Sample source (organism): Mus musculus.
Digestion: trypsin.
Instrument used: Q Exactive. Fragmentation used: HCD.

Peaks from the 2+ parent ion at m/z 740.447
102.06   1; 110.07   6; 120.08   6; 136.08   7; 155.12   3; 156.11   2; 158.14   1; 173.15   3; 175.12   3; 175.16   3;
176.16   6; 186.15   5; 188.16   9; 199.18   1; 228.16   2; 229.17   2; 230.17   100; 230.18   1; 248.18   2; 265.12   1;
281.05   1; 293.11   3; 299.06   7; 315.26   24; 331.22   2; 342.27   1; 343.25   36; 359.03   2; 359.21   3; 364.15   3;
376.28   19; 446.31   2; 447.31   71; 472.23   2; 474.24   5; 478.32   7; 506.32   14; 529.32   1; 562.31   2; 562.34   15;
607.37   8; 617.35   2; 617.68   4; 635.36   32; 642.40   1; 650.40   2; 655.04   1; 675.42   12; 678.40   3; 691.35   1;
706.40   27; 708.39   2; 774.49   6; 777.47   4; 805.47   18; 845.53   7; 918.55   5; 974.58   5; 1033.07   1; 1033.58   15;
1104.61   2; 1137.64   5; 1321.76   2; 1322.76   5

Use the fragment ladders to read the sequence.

From precursor m/z 740.447 and charge 2+, the neutral mass comes to 1478.879 Da.

Here is the y series, read from the C-terminus and starting from water plus a proton (19.018):
y1 376.28: +357.26 = K(+229.16)
y2 447.31: +71.03 = A
y3 562.34: +115.03 = D
y4 675.42: +113.08 = L/I
y5 774.49: +99.07 = V
y6 845.53: +71.04 = A
y7 974.58: +129.05 = E
y8 1137.64: +163.06 = Y
Last y ion to whole peptide (MH+): 342.25 = L/I with the terminal +229.16

b ions, from the N-terminus, starting at a proton (1.007):
b1 343.25: +342.24 = L/I with the terminal +229.16
b2 506.32: +163.07 = Y
b3 635.36: +129.04 = E
b4 706.40: +71.04 = A
b5 805.47: +99.07 = V
b6 918.55: +113.08 = L/I
b7 1033.58: +115.03 = D
b8 1104.61: +71.03 = A
From the last b ion up to MH+ less water: 357.27 = K(+229.16)

We match the spectrum to [TMT6plex]-LYEAVIDAK[TMT6plex], calculated mass 1478.875 Da. The steps do not tell L from I, so the letters chosen there are not shown by the ladders.

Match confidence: confident
Interpreted peaks: imm. E at 102.06; imm. Y at 136.08; tag ion at 230.17; YE-CO internal at 265.12; YE internal at 293.11; a1 at 315.26; b1 at 343.25; YEA internal at 364.15; y1 at 376.28; y2 at 447.31; a2 at 478.32; b2 at 506.32; y3 at 562.34; a3 at 607.37; b3-H2O at 617.35; b3 at 635.36; y4 at 675.42; a4 at 678.40; b4 at 706.40; y5 at 774.49; a5 at 777.47; b5 at 805.47; y6 at 845.53; b6 at 918.55; y7 at 974.58; b7 at 1033.58; b8 at 1104.61; y8 at 1137.64